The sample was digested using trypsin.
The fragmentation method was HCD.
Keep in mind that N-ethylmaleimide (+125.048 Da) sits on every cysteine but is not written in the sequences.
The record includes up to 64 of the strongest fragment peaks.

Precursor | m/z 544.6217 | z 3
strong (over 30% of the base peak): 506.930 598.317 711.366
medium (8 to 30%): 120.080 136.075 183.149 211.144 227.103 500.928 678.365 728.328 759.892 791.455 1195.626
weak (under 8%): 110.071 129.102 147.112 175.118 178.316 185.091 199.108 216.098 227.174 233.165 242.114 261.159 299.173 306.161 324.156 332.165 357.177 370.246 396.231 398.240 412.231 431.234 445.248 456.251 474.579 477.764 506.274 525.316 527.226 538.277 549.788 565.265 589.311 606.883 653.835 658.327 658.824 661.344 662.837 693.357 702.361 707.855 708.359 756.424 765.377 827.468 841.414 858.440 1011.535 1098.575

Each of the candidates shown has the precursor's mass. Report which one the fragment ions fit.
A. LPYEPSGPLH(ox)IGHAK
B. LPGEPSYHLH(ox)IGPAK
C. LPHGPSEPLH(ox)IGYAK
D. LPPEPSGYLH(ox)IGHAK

Final answer: D, LPPEPSGYLH(ox)IGHAK. Count of matched b and y ions: 11 for A, 5 for B, 6 for C and 19 for D.

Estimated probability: 90%
Assigned peaks: 506.930 -> y14 3+, 598.317 -> y11 2+, 711.366 -> y13 2+, 183.149 -> a2, 1195.626 -> y11, 759.892 -> y14 2+, 211.144 -> b2, 678.365 -> y6, 227.103 -> int PE, 136.075 -> imm Y, 791.455 -> y7, 199.108 -> int PE-CO, 841.414 -> b8, 1011.535 -> y9, 653.835 -> y12-H2O 2+, 525.316 -> y5, 396.231 -> y7 2+, 412.231 -> y4, 565.265 -> int PPEPSG, 661.344 -> y6-NH3, 702.361 -> y13-H2O 2+, 1098.575 -> y10, 708.359 -> b13 2+ 13C, 324.156 -> int PPE, 474.579 -> y13 3+, 589.311 -> y11-H2O 2+, 129.102 -> y1-H2O, 242.114 -> int PSG, 549.788 -> y10 2+, 110.071 -> imm H, 147.112 -> y1, 477.764 -> y8 2+, 185.091 -> int PS, 707.855 -> b13 2+, 506.274 -> y9 2+, 662.837 -> y12 2+